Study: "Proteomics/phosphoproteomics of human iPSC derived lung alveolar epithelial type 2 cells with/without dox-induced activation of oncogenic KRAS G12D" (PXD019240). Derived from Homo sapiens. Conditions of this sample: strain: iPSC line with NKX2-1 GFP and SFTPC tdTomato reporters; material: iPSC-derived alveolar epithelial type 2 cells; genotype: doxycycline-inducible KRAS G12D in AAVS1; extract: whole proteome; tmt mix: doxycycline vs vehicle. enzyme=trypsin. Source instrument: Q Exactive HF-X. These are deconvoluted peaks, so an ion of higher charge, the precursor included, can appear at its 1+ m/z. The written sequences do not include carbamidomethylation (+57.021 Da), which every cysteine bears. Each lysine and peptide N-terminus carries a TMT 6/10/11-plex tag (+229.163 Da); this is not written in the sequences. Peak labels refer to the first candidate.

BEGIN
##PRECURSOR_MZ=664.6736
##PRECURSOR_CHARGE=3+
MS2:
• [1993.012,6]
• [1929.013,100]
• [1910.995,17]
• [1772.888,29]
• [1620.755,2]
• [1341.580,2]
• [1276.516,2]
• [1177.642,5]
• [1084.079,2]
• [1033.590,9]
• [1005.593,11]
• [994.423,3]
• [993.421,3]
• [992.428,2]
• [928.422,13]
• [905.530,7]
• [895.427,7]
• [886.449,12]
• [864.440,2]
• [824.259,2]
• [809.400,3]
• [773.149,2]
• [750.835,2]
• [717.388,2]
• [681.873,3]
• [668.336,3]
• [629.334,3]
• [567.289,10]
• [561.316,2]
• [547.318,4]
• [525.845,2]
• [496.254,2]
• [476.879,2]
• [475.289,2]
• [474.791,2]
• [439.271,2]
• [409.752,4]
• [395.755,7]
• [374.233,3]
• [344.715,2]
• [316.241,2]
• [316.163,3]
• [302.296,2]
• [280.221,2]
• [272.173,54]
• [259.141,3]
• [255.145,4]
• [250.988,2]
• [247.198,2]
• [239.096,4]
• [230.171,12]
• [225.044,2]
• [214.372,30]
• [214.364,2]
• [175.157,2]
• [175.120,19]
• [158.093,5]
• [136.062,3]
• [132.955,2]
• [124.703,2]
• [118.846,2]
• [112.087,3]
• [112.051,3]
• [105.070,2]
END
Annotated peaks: 175.120 [y(1)]; 496.254 [y(4)]; 567.289 [y(5)]; 668.336 [y(6)]; 374.233 [b(2)²⁺]; 409.752 [b(3)²⁺]; 905.530 [b(4)]; 1033.590 [b(5)]; 1177.642 [b(7)]; 158.093 [y(1)-NH3]; 259.141 [y(2)-NH3]; 316.163 [y(3)-NH3]; 895.427 [y(9)-CH4SO]; 1341.580 [y(13)-CH4SO]; 1005.593 [a(5)]; 112.087 [imm. R-NH3]; 230.171 [intact tag]
ID: KCASQSGM(+15.99)TAYGTR
Confidence: 0.99
Elemental formula: C76[13C]8H140N22[15N]2O27S2; Monoisotopic mass: 1990.9970 Da; Intensity explained: 24%; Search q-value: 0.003; Source protein: Calponin-2 (CNN2, Q99439); Residues: 174-187; Termini: one end was not made by the enzyme